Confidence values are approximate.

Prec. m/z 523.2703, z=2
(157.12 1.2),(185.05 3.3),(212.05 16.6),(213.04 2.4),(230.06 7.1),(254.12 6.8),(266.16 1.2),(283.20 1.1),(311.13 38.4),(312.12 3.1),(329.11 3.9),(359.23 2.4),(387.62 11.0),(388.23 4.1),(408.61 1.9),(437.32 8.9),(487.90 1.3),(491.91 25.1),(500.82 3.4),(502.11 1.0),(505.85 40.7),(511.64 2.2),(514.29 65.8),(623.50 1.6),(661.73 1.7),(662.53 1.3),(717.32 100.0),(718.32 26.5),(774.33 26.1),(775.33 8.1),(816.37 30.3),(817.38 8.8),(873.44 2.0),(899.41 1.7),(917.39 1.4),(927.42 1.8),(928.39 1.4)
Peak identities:
y6+ 717.32
y6++ 359.23
y7+ +V 816.37
b2+ +(+57.02)-AT 230.06
b2-H2O+ 212.05
b3-H2O+ or y5++ 311.13
precursor-H2O++ 514.29
y6+ 13C 718.32
y7+ 13C 817.38
Shortlist:
1. (+57.02)-ATVPC(+57.02)LAEK - possible

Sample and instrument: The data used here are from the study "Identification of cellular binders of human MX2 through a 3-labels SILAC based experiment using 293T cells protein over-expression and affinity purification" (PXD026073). The origin of the sample is Homo sapiens. Sample conditions: strain: 293T; material: cell lysate; extract: streptavidin affinity purification. Proteolysis was carried out with trypsin. The instrument used was LTQ Orbitrap Velos. Fragment tolerance: 0.5 m/z.